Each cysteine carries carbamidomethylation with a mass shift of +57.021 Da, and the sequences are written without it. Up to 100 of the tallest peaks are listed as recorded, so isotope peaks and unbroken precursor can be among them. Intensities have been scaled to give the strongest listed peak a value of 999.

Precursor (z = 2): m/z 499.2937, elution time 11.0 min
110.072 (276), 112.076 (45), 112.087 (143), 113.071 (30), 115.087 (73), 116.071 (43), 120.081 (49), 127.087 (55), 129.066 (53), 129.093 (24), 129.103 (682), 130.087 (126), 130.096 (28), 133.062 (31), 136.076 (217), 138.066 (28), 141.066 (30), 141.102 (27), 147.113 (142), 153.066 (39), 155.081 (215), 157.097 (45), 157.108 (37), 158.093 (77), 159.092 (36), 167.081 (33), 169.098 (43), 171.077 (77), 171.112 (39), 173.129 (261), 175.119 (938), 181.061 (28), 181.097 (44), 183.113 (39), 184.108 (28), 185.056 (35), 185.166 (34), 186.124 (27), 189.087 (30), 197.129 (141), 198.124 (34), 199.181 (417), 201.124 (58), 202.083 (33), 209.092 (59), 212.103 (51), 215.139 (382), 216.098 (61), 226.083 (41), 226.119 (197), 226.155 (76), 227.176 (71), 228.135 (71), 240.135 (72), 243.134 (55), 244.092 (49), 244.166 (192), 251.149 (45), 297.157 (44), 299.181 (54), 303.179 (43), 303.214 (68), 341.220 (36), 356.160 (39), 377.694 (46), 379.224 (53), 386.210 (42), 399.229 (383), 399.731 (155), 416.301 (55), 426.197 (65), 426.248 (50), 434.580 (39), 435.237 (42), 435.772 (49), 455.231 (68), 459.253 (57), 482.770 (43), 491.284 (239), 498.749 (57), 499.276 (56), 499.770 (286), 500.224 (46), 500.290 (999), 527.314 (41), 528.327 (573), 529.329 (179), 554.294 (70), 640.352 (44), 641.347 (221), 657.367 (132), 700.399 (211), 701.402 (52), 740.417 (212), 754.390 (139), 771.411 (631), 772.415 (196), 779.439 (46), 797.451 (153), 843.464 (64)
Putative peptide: LLNEPQKR (95%)
Mods: none | Formula: C43H76N14O13 | Calculated mass: 996.5716 Da | Mass error: +1.2 ppm | Intensity explained: 30% | Source protein: BEN domain-containing protein 3 (BEND3, Q5T5X7) | Location: 170-177 | Observed mass: 996.573 Da
Fragment assignments: 112.087 imm(R-NH3), 157.108 y1-H2O, 158.093 y1-NH3, 175.119 y1, 199.181 a2, 227.176 b2, 303.214 y2, 341.220 b3, 377.694 y6-NH3++, 386.210 y6++, 528.327 y4, 529.329 y4 M+1, 657.367 y5, 754.390 y6-NH3, 771.411 y6, 772.415 y6 M+1

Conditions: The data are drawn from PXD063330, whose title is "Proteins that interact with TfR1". Origin (species): Homo sapiens. The study investigates noncanonical nuclear functions of transferrin receptor 1 (TfR1), including its interaction with p53 and regulation of nucleotide excision repair genes. To find TfR1 interaction partners, cells stably expressing Flag-tagged TfR1 were subjected to anti-Flag immunoprecipitation, and co-precipitated proteins were identified by LC-MS/MS. Sample conditions: material: cell lysate immunoprecipitate; genotype: stable Flag-TfR1 expression; treatment: anti-Flag pull-down (bait Flag-TfR1); extract: anti-Flag immunoprecipitation, gel-excised tryptic digest. The proteins underwent trypsin digestion. Instrument = Q Exactive; fragmentation = HCD.